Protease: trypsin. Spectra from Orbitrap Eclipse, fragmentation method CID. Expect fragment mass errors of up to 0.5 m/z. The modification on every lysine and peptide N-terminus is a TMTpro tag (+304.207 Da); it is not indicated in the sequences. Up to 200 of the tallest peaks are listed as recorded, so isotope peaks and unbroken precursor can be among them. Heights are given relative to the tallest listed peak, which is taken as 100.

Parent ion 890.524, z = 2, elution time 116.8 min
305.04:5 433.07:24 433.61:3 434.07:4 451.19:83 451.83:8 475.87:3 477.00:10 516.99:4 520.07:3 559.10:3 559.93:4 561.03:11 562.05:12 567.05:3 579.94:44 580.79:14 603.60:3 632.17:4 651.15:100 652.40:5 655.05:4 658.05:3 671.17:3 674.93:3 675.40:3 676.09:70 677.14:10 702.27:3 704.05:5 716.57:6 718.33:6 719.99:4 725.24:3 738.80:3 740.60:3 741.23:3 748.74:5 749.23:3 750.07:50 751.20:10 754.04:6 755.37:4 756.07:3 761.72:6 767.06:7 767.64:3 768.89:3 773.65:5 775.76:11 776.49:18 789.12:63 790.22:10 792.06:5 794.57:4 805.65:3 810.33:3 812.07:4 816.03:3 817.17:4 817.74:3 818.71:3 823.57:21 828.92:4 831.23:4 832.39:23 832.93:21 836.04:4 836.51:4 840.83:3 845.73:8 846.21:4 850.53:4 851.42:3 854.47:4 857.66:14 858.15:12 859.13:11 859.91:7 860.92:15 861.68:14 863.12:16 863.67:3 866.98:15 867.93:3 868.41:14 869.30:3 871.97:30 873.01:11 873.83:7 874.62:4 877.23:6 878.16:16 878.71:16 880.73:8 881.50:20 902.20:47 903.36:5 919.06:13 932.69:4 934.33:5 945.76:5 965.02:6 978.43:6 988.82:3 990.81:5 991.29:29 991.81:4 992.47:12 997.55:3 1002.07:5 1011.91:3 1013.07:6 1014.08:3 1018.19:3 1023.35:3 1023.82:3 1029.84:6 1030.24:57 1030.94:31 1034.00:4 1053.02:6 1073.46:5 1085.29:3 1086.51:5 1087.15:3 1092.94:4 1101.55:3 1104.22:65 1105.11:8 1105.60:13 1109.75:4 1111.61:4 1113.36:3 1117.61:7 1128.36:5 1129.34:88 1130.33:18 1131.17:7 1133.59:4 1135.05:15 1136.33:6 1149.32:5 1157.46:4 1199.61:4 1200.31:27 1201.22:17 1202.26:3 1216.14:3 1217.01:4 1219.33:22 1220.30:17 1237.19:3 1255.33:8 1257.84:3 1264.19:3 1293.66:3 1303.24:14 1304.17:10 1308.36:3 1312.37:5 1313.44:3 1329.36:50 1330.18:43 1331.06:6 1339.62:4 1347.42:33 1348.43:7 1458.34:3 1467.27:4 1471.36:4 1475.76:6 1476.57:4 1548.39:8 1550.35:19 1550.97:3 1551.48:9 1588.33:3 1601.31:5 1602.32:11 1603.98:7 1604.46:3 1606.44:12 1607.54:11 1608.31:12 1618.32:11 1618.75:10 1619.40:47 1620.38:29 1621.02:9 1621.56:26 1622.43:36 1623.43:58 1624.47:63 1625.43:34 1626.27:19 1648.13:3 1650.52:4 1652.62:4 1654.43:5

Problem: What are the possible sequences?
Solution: QQDLLQVAEK (very strong)

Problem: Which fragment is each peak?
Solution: 451.19 [y1], 579.94 [y2], 651.15 [y3], 750.07 [y4], 878.16 [y5], 991.29 [y6], 1104.22 [y7], 1219.33 [y8], 1347.42 [y9], 433.07 [b1], 561.03 [b2], 676.09 [b3], 789.12 [b4], 902.20 [b5], 1030.24 [b6], 1129.34 [b7], 1200.31 [b8], 1329.36 [b9], 562.05 [y2-H2O], 658.05 [b3-H2O], 1312.37 [b9-NH3], 881.50 [parent-H2O++], 580.79 [y2 isotope], 677.14 [b3 isotope], 751.20 [y4 isotope], 790.22 [b4 isotope], 903.36 [b5 isotope], 1105.11 [y7 isotope], 1130.33 [b7 isotope], 1201.22 [b8 isotope], 1220.30 [y8 isotope], 1313.44 [b9-NH3 isotope], 1330.18 [b9 isotope], 1348.43 [y9 isotope]

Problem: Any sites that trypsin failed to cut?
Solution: There are none.

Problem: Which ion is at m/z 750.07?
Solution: The m/z 750.07 peak is y4, meaning the last 4 residues (VAEK), charge 1+.

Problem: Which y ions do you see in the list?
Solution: y1, y2, y3, y4, y5, y6, y7, y8 and y9.

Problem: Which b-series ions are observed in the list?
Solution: b1, b2, b3, b4, b5, b6, b7, b8 and b9.